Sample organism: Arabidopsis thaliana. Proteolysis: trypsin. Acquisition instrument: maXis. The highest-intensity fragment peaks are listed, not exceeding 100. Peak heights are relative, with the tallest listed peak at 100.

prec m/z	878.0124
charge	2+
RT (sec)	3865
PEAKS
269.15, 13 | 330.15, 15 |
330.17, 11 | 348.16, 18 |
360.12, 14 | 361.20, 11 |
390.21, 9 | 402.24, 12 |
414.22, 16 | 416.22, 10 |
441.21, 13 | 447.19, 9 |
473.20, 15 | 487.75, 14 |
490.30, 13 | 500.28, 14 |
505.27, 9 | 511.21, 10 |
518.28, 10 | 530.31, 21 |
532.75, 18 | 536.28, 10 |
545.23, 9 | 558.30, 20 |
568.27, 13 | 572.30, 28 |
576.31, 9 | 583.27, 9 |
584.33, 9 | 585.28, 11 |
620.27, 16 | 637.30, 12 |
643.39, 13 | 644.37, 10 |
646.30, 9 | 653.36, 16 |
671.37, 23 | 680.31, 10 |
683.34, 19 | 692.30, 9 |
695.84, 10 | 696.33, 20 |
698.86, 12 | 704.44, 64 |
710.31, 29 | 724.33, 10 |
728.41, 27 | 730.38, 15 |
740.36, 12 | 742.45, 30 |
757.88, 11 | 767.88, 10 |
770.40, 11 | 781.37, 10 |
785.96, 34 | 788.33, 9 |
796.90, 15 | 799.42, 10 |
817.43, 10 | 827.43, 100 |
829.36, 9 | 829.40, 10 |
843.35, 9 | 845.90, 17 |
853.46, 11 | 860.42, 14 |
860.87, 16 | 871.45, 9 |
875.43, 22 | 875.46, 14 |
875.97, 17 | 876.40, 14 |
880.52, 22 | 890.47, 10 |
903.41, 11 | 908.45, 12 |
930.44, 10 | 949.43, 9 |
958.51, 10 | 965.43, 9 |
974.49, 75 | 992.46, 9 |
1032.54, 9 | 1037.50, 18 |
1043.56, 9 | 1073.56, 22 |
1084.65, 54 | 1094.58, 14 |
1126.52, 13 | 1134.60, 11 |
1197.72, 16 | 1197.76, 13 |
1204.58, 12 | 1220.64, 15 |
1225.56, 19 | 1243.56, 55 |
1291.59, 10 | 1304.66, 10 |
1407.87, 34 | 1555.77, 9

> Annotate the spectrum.
y4 530.31, y5 +L 643.39, y6 +V 742.45, y9 +QTI 1084.65, y10 +I 1197.72, y12 +PL 1407.87, y12 2+ 704.44, y13 2+ +Y 785.96, b3 +SPY 348.16, b5 +PL 558.30, b6 +I 671.37, b7 +Q 799.42, b3-H2O 330.15, b6-H2O 653.36

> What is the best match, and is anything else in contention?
{"SPYPLIQTIVLQNIR": 0.99}
Probable co-eluting peptide: YAAEFQPSAVASSVFVFPSAPQAEK (3+, m/z 876.77): y5 572.30, b6 710.31, y8 827.43, b9 965.43, y9 974.49, y10 1073.56, y11 1220.64